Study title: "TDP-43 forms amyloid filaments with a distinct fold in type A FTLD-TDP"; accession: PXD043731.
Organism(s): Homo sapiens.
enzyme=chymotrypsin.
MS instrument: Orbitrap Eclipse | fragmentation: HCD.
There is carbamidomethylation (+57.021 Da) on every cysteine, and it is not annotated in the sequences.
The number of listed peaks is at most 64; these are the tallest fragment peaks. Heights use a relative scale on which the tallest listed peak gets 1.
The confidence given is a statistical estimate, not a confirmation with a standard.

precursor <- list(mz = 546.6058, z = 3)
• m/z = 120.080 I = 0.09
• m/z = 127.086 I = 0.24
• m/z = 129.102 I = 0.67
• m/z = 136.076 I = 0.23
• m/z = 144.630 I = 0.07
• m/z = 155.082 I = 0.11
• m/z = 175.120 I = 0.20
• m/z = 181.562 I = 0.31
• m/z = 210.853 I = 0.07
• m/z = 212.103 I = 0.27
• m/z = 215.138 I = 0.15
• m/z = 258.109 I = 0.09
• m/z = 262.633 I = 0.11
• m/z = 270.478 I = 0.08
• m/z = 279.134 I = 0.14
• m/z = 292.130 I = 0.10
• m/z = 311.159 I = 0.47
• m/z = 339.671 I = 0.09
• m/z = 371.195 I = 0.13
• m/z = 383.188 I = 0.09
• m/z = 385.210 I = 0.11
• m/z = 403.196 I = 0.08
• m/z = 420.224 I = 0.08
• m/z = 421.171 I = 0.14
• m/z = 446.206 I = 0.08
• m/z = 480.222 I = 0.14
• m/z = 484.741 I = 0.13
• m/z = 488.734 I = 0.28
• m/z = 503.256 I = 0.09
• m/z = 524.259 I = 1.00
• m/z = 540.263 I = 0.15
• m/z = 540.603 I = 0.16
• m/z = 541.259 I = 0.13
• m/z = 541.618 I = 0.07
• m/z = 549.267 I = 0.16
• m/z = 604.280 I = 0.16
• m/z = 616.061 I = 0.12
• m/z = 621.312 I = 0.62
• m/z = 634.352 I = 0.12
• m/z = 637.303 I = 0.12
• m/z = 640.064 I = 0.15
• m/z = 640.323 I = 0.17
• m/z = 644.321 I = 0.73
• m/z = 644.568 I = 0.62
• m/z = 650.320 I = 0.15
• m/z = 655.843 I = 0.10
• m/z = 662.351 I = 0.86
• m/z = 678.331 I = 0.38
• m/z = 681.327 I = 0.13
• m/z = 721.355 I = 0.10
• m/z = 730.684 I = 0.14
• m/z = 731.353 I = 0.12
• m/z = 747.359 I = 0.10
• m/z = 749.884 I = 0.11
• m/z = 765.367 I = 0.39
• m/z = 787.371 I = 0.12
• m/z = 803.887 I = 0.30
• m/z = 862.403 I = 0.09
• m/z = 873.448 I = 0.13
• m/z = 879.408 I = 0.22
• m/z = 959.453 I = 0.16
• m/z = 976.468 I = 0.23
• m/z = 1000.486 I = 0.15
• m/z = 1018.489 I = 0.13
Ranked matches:
1. KYQELPNSGPPHDR (very high)
Mods: none
Mass error: -0.1 ppm
Explained intensity: 54%
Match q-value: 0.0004
Source protein: Interferon-induced, double-stranded RNA-activated protein kinase (EIF2AK2, P19525)
Residues: 26-39
Species: Homo sapiens
Neutral mass: 1636.796 Da
Order not fixed by the main ion series: K1-Q3, P11-D13
Assigned peaks:
| m/z | ion |
|---|---|
| 175.120 | y1 |
| 524.259 | y4 |
| 262.633 | y4 2+ |
| 621.312 | y5 |
| 311.159 | y5 2+ |
| 678.331 | y6 |
| 339.671 | y6 2+ |
| 765.367 | y7 |
| 383.188 | y7 2+ |
| 879.408 | y8 |
| 976.468 | y9 |
| 488.734 | y9 2+ |
| 420.224 | b3 |
| 549.267 | b4 |
| 662.351 | b5 |
| 873.448 | b7 |
| 604.280 | y5-NH3 |
| 747.359 | y7-H2O |
| 480.222 | y9-NH3 2+ |
| 403.196 | b3-NH3 |
| 540.603 | p-H2O 3+ |
| 127.086 | internal-GP-CO |
| 155.082 | internal-GP |
| 212.103 | internal-PN |
| 258.109 | internal-QE |
| 292.130 | internal-YQ |
| 371.195 | internal-QEL |
| 421.171 | internal-YQE |
| 136.076 | imm Y |